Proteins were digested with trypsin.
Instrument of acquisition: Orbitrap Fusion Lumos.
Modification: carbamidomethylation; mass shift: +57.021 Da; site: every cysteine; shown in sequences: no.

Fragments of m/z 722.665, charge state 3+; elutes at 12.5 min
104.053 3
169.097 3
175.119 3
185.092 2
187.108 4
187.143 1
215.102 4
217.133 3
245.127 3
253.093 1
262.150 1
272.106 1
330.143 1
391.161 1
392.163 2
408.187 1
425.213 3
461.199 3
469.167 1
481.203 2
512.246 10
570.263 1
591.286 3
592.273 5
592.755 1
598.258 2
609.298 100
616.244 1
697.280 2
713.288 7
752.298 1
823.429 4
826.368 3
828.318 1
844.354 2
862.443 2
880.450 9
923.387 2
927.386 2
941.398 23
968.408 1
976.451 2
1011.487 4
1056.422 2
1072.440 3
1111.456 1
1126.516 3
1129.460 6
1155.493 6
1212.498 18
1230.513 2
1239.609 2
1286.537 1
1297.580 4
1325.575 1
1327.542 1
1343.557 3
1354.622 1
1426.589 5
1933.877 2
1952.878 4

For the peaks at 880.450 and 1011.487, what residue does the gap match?
They sit 131.037 apart, and that matches methionine (M) (residue mass 131.040).

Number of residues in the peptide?
It has 19 residues.

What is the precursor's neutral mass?
With 1.00728 as the proton mass, (m/z − 1.00728) × 3 = 2164.973 Da.

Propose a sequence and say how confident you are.
VDPFTDHDLDMGTIPSYSR, 0.99

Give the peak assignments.
* 609.298 = y5
* 512.246 = y4
* 880.450 = y8
* 713.288 = internal PFTDHD
* 1155.493 = b10
* 592.273 = y5-17
* 1426.589 = b13-18
* 1011.487 = y9
* 215.102 = b2
* 187.108 = a2
* 823.429 = y7
* 1126.516 = y10
* 461.199 = internal DPFT
* 591.286 = y5-18
* 425.213 = y3
* 175.119 = y1
* 1343.557 = b12
* 245.127 = y2-17
* 104.053 = imm M
* 598.258 = internal PFTDH
* 1933.877 = y17-18
* 481.203 = internal DHDL
* 1239.609 = y11
* 927.386 = b8
* 185.092 = internal PS
* 862.443 = y8-18
* 976.451 = y17(2+)
* 1286.537 = b11
* 469.167 = internal TDHD
* 253.093 = internal DH
* 1354.622 = y12
* 408.187 = y3-17
* 262.150 = y2

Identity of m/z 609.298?
m/z 609.298 is due to y5, that is, the last 5 residues (PSYSR), charge 1+.